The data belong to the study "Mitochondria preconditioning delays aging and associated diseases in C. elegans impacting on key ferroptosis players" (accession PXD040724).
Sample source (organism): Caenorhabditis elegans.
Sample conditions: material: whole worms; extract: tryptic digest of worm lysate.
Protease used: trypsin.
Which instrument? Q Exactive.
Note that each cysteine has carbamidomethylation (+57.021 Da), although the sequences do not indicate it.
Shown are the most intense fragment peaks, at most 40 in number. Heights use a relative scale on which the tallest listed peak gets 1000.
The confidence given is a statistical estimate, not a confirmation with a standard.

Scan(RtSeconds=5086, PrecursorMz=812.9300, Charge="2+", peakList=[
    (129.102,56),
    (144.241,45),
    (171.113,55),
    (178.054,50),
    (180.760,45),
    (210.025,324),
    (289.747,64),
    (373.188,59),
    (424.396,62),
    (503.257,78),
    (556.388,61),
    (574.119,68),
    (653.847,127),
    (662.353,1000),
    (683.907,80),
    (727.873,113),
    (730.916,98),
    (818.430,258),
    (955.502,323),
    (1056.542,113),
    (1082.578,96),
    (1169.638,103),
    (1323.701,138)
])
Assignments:
| m/z | ion |
|---|---|
| 818.430 | y7 |
| 955.502 | y8 +H |
| 1056.542 | y9 +T |
| 1169.638 | y10 +L |
| 1323.701 | y12 +PG |
| 662.353 | y12²⁺ |
| 727.873 | y13²⁺ +M |
| 171.113 | b2 +GL |
| 653.847 | y12-NH3²⁺ |
Best hit: GLMPGLTHSNELISR - 90%
Modified residues: none
Molecular formula: C69H117N21O22S
Calculated mass: 1623.8403 Da
Organism: Caenorhabditis elegans
Residues whose order the peaks leave open: G1-L2, P4-G5, S9-R15